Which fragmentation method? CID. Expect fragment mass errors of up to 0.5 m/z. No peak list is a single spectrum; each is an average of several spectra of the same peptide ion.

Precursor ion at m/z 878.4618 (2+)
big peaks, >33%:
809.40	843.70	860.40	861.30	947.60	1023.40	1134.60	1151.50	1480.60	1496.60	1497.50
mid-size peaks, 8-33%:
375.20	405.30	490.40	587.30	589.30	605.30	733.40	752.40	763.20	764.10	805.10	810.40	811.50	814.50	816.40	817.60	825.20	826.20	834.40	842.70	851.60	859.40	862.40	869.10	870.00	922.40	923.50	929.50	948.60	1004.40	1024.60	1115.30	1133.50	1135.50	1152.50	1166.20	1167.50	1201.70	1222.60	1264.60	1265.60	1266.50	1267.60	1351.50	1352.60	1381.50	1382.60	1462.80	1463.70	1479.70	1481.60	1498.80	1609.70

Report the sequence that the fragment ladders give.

The precursor at m/z 878.4618 with charge 2+ has a neutral mass of 1754.909 Da.

y series, C-terminal end first, starting from the mass of water plus a proton (19.018):
y ion 375.20: +356.18 = a gap, not read here
y ion 589.30: +214.10 = possibly D + V, or L/I + T
y ion 752.40: +163.10 = Y
y ion 809.40: +57.00 = G
y ion 922.40: +113.00 = L/I
y ion 1023.40: +101.00 = T
y ion 1151.50: +128.10 = K/Q
y ion 1264.60: +113.10 = L/I
y ion 1351.50: +86.90 = S
y ion 1480.60: +129.10 = E
Gap between the last y ion and the whole peptide (MH+): 275.32 = possibly F + K/Q, or K/Q + M(+15.99)

b ladder (N-terminus first), start = proton (1.007):
b ion 605.30: +604.29 = a gap, not read here
b ion 733.40: +128.10 = K/Q
b ion 834.40: +101.00 = T
b ion 947.60: +113.20 = L/I
b ion 1004.40: +56.80 = G
b ion 1167.50: +163.10 = Y
b ion 1266.50: +99.00 = V
b ion 1381.50: +115.00 = D
b ion 1496.60: +115.10 = D
b ion 1609.70: +113.10 = L/I
Between the last b ion and the whole peptide (MH+ - H2O): 128.21 = K/Q

Sequence with mass gaps: (275.32 Da)ESL(K/Q)TLGYVDDL(K/Q). Leu and Ile weigh the same, so both are written L.

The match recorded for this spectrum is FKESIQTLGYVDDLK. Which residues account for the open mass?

FK accounts for the 275.32 gap (calc. 275.163).
Whole peptide: calculated 1754.909 Da, measured 1754.909.

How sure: confident, 99%
Labelled peaks: 375.20 -> y3; 589.30 -> y5; 752.40 -> y6; 809.40 -> y7; 922.40 -> y8; 1023.40 -> y9; 1151.50 -> y10; 1264.60 -> y11; 1351.50 -> y12; 1480.60 -> y13; 605.30 -> b5; 733.40 -> b6; 834.40 -> b7; 947.60 -> b8; 1004.40 -> b9; 1167.50 -> b10; 1266.50 -> b11; 1381.50 -> b12; 1496.60 -> b13; 1609.70 -> b14; 1133.50 -> y10-H2O; 587.30 -> b5-H2O; 816.40 -> b7-H2O; 929.50 -> b8-H2O; 1479.70 -> b13-NH3; 405.30 -> y7^2+ or b3; 810.40 -> y7 isotope; 817.60 -> b7-H2O isotope; 923.50 -> y8 isotope; 948.60 -> b8 isotope; 1024.60 -> y9 isotope; 1152.50 -> y10 isotope; 1265.60 -> y11 isotope; 1267.60 -> b11 isotope; 1352.60 -> y12 isotope; 1382.60 -> b12 isotope; 1481.60 -> y13 isotope; 1497.50 -> b13 isotope